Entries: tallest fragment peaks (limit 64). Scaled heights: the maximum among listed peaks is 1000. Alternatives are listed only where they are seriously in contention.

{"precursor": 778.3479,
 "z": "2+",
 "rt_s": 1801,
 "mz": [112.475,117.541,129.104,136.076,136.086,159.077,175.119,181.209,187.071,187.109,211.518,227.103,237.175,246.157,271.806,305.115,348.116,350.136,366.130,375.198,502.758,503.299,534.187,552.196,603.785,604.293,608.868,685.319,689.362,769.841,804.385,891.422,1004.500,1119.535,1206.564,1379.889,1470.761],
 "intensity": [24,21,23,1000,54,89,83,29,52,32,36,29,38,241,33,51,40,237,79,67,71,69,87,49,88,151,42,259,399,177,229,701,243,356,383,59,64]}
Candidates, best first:
1) DAYSDLSDGEKEAR (near certain)
Modifications: none
Elemental formula: C63H98N18O28
Calculated mass: 1554.6798 Da
Mass error: +0.9 ppm
Share of listed intensity explained: 87%
Source protein: Protein FAM131B (FAM131B, Q86XD5)
Location: 111-124
Protein's organism: Homo sapiens
Precursor neutral mass: 1554.681 Da
Peaks accounted for: 175.119 -> y(1), 246.157 -> y(2), 375.198 -> y(3), 503.299 -> y(4), 689.362 -> y(6), 804.385 -> y(7), 891.422 -> y(8), 1004.500 -> y(9), 502.758 -> y(9)^2, 1119.535 -> y(10), 1206.564 -> y(11), 603.785 -> y(11)^2, 685.319 -> y(12)^2, 187.071 -> b(2), 350.136 -> b(3), 552.196 -> b(5), 534.187 -> b(5)-H2O, 159.077 -> a(2), 769.841 -> parent-NH3^2, 366.130 -> int YSD, 136.076 -> immonium Y

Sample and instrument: The biological source of the sample is Homo sapiens. Fragmentation by HCD.